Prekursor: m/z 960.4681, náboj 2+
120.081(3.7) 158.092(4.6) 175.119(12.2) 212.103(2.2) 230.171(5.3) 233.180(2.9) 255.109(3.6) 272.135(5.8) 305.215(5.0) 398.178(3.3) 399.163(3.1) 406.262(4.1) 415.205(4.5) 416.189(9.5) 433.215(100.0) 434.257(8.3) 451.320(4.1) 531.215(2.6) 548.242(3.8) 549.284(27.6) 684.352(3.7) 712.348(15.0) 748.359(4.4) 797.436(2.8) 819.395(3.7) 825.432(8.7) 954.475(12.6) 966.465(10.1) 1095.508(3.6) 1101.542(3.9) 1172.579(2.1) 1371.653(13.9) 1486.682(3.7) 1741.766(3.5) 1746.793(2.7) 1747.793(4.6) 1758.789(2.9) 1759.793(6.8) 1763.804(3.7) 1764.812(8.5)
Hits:
- [TMTpro]-EDYIEFASLDGSNR: very strong
Modified residues: a TMTpro tag on the N-terminus
Chemical formula: C77[13C]7H127N19[15N]2O30
Matched intensity: 83%
Cleavages seen: 10 of 13
Protein: Prolow-density lipoprotein receptor-related protein 1 (Lrp1, G3V928)
Location: 3211-3224
Organism: Rattus norvegicus
Order not fixed by the main ion series: S8-L9, G11-N13
Identified fragments: 120.081 = imm. F; 158.092 = y1-NH3; 175.119 = y1; 272.135 = y2-NH3; 305.215 = tag ion; 406.262 = a1; 415.205 = y4-H2O; 416.189 = y4-NH3; 433.215 = y4; 434.257 = b1; 531.215 = y5-NH3; 548.242 = y5; 549.284 = b2; 684.352 = a3; 712.348 = b3; 748.359 = y7; 797.436 = a4; 819.395 = y8; 825.432 = b4; 954.475 = b5; 966.465 = y9; 1095.508 = y10; 1101.542 = b6; 1172.579 = b7; 1371.653 = y12; 1486.682 = y13

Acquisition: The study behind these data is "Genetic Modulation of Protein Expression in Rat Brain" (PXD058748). Taxonomy: Rattus norvegicus. Sample conditions: material: whole brain. Proteins were cut into peptides with trypsin. Tandem mass spectra were obtained on Orbitrap Fusion by means of HCD fragmentation.